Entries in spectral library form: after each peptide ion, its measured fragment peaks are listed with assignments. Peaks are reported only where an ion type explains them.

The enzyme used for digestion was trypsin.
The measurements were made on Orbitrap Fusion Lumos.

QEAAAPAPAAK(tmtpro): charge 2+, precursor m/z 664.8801
m=258.108;h=176[b2] m=305.216;h=106[intact tag] m=312.119;h=330[b3-NH3] m=329.145;h=213[b3] m=382.171;h=225[b4-H2O] m=383.156;h=258[b4-NH3]
m=400.182;h=206[b4] m=451.320;h=292[y1] m=453.208;h=117[b5-H2O] m=522.358;h=314[y2] m=593.392;h=100[y3] m=690.446;h=999[y4]
m=761.486;h=146[y5] m=858.536;h=924[y6]
Estimated confidence: almost certain, 99%

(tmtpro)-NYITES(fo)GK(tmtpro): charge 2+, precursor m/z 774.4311
m=305.214;h=420[intact tag] m=391.260;h=92[a1] m=419.258;h=635[b1] m=451.320;h=442[y1] m=508.340;h=107[y2] m=554.327;h=586[a2]
m=582.321;h=999[b2] m=606.345;h=135[y3-NH3] m=623.369;h=337[y3] m=667.411;h=181[a3] m=695.404;h=840[b3] m=752.412;h=430[y4]
m=765.434;h=198[parent-H2O^2] m=765.919;h=303[parent-NH3^2] m=796.456;h=398[b4] m=853.460;h=885[y5] m=925.496;h=394[b5] m=966.544;h=406[y6]
m=1129.610;h=192[y7]
Estimated confidence: highly likely, 90%

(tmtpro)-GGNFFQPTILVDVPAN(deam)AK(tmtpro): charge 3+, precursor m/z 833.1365
m=120.080;h=155[imm F] m=169.097;h=38[int. PA] m=181.097;h=156[int. PT-H2O] m=199.107;h=70[int. PT] m=227.175;h=20[int. IL] m=276.133;h=71[int. FQ]
m=284.124;h=25[int. PAN(deam)] m=294.180;h=126[int. PTI-H2O] m=305.213;h=25[intact tag] m=309.155;h=39[int. QPT-H2O] m=312.191;h=101[int. PTI] m=327.165;h=24[int. QPT]
m=328.186;h=47[int. LVD] m=403.240;h=186[y5^2] m=425.275;h=81[int. PTIL] m=451.319;h=211[y1] m=522.356;h=382[y2] m=533.299;h=145[b3]
m=637.383;h=381[y3] m=639.369;h=96[int. PTILVD] m=652.370;h=47[a4] m=680.367;h=481[b4] m=708.420;h=142[y4] m=799.440;h=48[a5]
m=805.472;h=753[y5] m=827.435;h=372[b5] m=904.539;h=49[y6] m=927.498;h=84[a6] m=938.471;h=15[b6-NH3] m=955.493;h=999[b6]
m=1019.568;h=62[y7] m=1135.581;h=55[b8-H2O] m=1153.595;h=54[b8] m=1231.719;h=13[y9] m=1266.673;h=36[b9] m=1379.757;h=15[b10]
m=1593.869;h=21[b12]
Estimated confidence: almost certain, 99%